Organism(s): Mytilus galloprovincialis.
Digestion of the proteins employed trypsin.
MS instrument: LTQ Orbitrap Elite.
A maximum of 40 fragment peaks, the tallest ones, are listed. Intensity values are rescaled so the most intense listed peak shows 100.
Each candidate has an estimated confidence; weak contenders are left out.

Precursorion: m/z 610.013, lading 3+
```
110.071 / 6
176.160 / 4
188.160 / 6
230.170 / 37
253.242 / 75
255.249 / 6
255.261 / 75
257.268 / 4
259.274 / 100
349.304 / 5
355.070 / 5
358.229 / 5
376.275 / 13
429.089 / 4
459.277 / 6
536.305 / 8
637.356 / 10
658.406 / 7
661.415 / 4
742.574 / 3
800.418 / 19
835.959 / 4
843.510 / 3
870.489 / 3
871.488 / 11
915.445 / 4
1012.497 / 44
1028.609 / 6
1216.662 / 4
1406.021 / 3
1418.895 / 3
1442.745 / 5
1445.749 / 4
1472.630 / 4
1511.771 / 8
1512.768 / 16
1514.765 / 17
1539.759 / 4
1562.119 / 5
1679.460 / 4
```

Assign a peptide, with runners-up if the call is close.
[TMT6plex]-QTK[TMT6plex]PDYTC[Carbamidomethyl]K[TMT6plex], probability 99%

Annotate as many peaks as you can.
230.170,cleaved tag
358.229,b1+
376.275,y1+
459.277,b2+
536.305,y2+
637.356,y3+
800.418,y4+
915.445,y5+
1012.497,y6+
1028.609,b5+

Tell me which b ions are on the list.
b1, b2 and b5.

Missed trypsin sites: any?
No site was missed.

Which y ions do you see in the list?
y1, y2, y3, y4, y5 and y6.